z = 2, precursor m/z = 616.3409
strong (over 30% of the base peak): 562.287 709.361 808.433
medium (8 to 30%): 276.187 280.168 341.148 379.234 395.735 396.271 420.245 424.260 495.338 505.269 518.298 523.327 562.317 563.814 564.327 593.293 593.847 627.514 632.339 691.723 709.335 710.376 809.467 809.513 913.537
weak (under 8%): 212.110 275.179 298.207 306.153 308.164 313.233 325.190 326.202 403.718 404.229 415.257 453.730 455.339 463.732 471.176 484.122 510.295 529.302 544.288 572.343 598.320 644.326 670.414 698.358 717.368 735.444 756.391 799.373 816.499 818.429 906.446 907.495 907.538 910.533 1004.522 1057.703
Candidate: (cam)-GPLVVFGTEGAK [35%]
Assignments:
* 275.18 = y3
* 325.19 = b3
* 424.26 = b4
* 505.27 = y5
* 523.33 = b5
* 562.29 = y6
* 709.36 = y7
* 808.43 = y8
* 907.50 = y9

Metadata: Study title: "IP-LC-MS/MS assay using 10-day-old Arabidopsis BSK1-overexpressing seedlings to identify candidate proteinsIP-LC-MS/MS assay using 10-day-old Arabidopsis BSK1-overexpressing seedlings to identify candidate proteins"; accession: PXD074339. The sample was taken from Arabidopsis thaliana. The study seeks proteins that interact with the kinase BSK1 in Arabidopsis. Enzyme used for proteolysis: trypsin. For these measurements the instrument was timsTOF Pro and fragmentation was done by CID.